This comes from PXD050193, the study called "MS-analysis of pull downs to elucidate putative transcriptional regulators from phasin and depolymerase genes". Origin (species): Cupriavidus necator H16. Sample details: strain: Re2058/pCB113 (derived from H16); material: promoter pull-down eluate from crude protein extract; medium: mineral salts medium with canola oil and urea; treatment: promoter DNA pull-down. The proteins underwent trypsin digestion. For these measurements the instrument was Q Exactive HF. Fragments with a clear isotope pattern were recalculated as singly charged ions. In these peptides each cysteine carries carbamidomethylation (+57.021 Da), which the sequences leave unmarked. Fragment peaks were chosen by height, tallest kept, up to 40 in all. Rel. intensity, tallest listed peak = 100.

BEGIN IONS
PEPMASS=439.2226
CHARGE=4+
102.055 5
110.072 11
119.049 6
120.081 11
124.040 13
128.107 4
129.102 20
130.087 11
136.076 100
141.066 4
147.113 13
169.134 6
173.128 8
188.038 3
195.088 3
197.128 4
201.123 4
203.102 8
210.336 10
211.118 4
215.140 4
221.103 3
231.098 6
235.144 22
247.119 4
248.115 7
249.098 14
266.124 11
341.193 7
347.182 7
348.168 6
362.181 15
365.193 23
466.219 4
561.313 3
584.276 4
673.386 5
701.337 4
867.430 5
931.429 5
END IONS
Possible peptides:
1. QHVPVYVTENM[+15.9949]VGHK	0.99
Intensity explained: 72%
Protein: Small ribosomal subunit protein uS19 (rpsS, Q0K623)
Residues: 56-70
Protein's organism: Cupriavidus necator
Peak assignments:
ion	m/z
y1	147.11
y3	341.19
y6	701.34
y8	931.43
y8^2	466.22
b2	266.12
b3	365.19
b5	561.31
y1-H2O	129.10
y1-NH3	130.09
y8-CH4SO	867.43
b2-H2O	248.12
b2-NH3	249.10
b3-H2O	347.18
b3-NH3	348.17
int VP-CO	169.13
int VT-CO	173.13
int GH	195.09
int VP	197.13
int VT	201.12
int TE-CO	203.10
int TE	231.10
immonium E	102.06
immonium H	110.07
immonium Y	136.08